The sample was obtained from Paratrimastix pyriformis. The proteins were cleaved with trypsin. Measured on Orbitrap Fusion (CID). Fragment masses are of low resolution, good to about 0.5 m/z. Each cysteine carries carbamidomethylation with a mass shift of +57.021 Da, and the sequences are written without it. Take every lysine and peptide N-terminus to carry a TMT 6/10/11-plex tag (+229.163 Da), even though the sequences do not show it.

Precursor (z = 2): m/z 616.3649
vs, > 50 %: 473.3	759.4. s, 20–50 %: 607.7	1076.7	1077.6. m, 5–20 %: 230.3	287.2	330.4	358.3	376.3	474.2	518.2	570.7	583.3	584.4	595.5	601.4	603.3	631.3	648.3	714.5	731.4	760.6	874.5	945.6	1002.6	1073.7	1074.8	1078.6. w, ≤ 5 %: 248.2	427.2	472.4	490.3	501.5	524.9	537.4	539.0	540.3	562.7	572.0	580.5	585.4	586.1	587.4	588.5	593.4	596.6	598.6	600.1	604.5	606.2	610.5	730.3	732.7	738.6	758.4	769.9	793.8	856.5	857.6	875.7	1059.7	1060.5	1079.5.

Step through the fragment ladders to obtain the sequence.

The 2+ precursor ion, m/z 616.3649, has neutral mass 1230.715 Da.

For the y series, read from the C-terminus and start from water plus a proton (19.018):
y1 376.3: +357.3 = K(+229.16)
y2 473.3: +97.0 = P
y3 601.4: +128.1 = Q
y4 714.5: +113.1 = L/I
y5 874.5: +160.0 = C(+57.02)
y6 945.6: +71.1 = A
The gap from the last y ion to the whole peptide (MH+) is 286.1, which corresponds to G with the terminal +229.16

In the b series, reading runs from the N-terminus and begins at a proton (1.007):
b1 287.2: +286.2 = G with the terminal +229.16
b2 358.3: +71.1 = A
b3 518.2: +159.9 = C(+57.02)
b4 631.3: +113.1 = L/I
b5 759.4: +128.1 = Q
What is left from the last b ion to MH+ less water: 454.3 = a gap that fits K(+229.16) + P (order open)

Matched peptide: GACLQPK. Calculated mass: 1230.716 Da. Note that the steps do not separate L from I.

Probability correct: 0.99
Fragment assignments:
y(1): 376.3
y(2): 473.3
y(3): 601.4
y(4): 714.5
y(5): 874.5
y(6): 945.6
b(1): 287.2
b(2): 358.3
b(3): 518.2
b(4): 631.3
b(5): 759.4
y(3)-H2O: 583.3
y(3)-NH3: 584.4
y(5)-NH3: 857.6
a(3): 490.3
a(4): 603.3
a(5): 731.4
p-H2O++: 607.7
y(2) M+1: 474.2
y(3)-NH3 M+1: 585.4
b(5) M+1: 760.6
y(5) M+1: 875.7